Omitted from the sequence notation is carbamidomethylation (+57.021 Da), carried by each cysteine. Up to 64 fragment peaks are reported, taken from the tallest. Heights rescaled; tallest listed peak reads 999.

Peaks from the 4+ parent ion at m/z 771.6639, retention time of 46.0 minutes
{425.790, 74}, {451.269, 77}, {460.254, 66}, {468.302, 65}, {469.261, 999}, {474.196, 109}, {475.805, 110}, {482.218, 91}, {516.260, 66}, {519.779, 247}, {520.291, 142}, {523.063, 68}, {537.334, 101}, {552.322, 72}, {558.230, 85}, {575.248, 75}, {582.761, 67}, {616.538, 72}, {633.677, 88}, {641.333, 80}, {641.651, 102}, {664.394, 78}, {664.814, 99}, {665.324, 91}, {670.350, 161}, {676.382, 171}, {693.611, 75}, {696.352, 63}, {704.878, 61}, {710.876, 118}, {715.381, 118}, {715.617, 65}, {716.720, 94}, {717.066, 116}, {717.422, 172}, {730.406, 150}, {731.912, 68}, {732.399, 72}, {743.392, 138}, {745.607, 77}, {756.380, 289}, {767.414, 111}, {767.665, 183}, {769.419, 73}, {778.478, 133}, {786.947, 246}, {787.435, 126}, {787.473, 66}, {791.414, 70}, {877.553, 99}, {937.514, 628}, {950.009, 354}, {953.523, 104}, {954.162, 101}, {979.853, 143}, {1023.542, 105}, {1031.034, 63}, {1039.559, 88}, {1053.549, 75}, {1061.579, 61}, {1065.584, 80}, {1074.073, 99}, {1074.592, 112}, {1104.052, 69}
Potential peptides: {"LLSHTLLVTLACHLPNDFTPAVHASLDK": "90%"}
Modified residues: only the fixed ones; Mass error: -0.3 ppm; Explained intensity: 60%; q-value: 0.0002; Residues whose order the peaks leave open: L2-H4, T9-H13, P15-D17, P20-A21, H23-D27
Peak labels: y_6 = 670.35; y_7 = 769.42; y_9 = 937.51; y_9^2 = 469.26; y_10^2 = 519.78; y_14^2 = 756.38; y_20^2 = 1104.05; y_27^4 = 743.39; b_4 = 451.27; b_5 = 552.32; b_7 = 778.48; b_8 = 877.55; b_13^2 = 730.41; b_14^2 = 786.95; b_17^2 = 950.01; b_17^3 = 633.68; b_18^2 = 1023.54; b_19^2 = 1074.07; b_27^3 = 979.85; y_5-NH3 = 516.26; y_9-H2O^2 = 460.25; b_10-H2O^2 = 537.33; parent-NH3^4 = 767.41; internal-PNDF = 474.20; internal-LACH = 482.22; internal-PNDFT = 575.25; parent-NH3^4+i = 767.67

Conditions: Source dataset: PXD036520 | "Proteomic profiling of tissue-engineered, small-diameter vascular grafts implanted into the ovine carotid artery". The sample was obtained from Ovis aries. Digestion enzyme: trypsin. Spectra were acquired on timsTOF Pro.